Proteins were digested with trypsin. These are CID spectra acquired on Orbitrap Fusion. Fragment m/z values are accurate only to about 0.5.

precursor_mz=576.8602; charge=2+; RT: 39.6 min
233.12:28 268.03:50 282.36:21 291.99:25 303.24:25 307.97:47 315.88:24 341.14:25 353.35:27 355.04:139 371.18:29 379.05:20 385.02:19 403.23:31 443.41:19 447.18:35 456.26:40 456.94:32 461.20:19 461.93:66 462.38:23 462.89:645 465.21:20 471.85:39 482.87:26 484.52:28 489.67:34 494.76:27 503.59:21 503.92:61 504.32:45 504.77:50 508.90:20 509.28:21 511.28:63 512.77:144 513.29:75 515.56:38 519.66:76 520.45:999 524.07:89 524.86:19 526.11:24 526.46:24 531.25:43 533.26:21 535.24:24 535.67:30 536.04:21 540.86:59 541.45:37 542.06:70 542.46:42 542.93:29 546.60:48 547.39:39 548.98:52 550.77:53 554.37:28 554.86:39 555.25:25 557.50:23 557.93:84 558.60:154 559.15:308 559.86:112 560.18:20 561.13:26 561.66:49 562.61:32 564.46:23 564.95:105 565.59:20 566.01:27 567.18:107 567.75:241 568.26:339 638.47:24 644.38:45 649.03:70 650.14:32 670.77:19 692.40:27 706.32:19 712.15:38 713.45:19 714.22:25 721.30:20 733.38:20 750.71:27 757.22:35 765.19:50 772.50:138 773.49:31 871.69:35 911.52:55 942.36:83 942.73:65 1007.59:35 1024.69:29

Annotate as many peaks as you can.
y2: 303.24
y5: 644.38
y6: 772.50
y8: 942.36
y9++: 520.45
b5: 509.28
b6: 638.47
y8-H2O++: 462.89
a4: 353.35
prec-H2O++: 568.26
y6 isotope: 773.49

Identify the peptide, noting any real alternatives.
IPAVQELVRK [0.99]

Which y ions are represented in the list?
y2, y5, y6, y8 and y9.

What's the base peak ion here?
m/z 520.45 = y9++; the last 9 residues (PAVQELVRK), charge 2+.

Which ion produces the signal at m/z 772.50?
m/z 772.50 corresponds to y6, i.e. the last 6 residues (QELVRK), charge 1+.